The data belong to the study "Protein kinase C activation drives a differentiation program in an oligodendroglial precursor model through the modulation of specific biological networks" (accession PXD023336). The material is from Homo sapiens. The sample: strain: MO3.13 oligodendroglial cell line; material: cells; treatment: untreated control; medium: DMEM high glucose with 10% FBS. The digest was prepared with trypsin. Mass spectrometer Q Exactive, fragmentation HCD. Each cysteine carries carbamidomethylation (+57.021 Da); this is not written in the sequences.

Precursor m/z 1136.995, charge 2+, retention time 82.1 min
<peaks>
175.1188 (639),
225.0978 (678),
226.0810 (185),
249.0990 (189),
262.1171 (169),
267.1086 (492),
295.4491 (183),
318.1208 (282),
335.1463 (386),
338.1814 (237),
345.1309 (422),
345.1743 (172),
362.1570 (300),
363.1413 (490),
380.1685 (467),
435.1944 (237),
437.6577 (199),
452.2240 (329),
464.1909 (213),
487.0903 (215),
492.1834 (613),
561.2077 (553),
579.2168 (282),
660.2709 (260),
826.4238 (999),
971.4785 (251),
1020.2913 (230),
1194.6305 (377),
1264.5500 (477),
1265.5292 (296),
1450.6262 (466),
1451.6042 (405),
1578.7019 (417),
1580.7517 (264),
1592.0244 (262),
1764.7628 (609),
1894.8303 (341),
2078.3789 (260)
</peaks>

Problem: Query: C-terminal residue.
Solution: R = arginine.

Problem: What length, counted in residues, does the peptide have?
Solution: Residue count: 17.

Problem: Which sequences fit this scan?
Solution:
1. QNHESVQWCYDNFINYR (prob. 99%)

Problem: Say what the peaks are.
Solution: 175.12 is y1 +R, 338.18 is y2 +Y, 452.22 is y3 +N, 826.42 is y6 +NFI, 1264.55 is y9 +CYD, 1450.63 is y10 +W, 1578.70 is y11 +Q, 1764.76 is y13 +SV, 380.17 is b3 +QNH, 435.19 is y3-NH3, 225.10 is b2-H2O, 226.08 is b2-NH3, 362.16 is b3-H2O, 363.14 is b3-NH3, 492.18 is b4-NH3, 579.22 is b5-NH3, 249.10 is int. HE-H2O, 262.12 is int. NF, 267.11 is int. HE

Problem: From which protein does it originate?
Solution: ATP-dependent RNA helicase DHX15 (DHX15, O43143), residues 636 to 652.

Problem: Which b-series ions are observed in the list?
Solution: b3.

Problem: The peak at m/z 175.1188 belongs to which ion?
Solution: At m/z 175.1188 the ion is y1, which denotes the last residue (R), charge 1+.